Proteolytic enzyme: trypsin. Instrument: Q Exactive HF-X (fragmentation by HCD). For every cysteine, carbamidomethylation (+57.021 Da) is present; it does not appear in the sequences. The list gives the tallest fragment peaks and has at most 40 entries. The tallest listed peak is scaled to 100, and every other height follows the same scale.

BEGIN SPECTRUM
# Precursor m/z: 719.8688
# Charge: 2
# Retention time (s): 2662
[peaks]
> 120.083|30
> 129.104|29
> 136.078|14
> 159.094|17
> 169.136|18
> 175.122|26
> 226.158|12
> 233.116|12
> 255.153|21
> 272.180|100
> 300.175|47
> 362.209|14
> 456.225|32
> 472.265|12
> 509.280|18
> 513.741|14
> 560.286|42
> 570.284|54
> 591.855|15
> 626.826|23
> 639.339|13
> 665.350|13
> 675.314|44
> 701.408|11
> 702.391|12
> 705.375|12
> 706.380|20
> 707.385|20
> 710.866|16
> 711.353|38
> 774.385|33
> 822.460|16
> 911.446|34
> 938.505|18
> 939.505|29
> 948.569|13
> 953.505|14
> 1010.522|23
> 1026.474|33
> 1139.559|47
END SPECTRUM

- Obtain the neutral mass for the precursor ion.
  1437.723 Da = 2 × (m/z − 1.00728).

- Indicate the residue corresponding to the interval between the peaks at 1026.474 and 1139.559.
  The separation is 113.085, consistent with leucine or isoleucine (L/I) at residue mass 113.084.

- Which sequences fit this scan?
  {"WILDHVDGAQER": 0.99}

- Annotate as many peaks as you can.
  imm. W (159.094), y1 (175.122), a2 (272.180), b2 (300.175), y8^2 (456.225), y9^2 (513.741), y5 (560.286), y10^2 (570.284), y11^2 (626.826), b5 (665.350), y6 (675.314), precursor-18^2 (710.866), precursor-17^2 (711.353), y7 (774.385), y8 (911.446), y9 (1026.474), y10 (1139.559)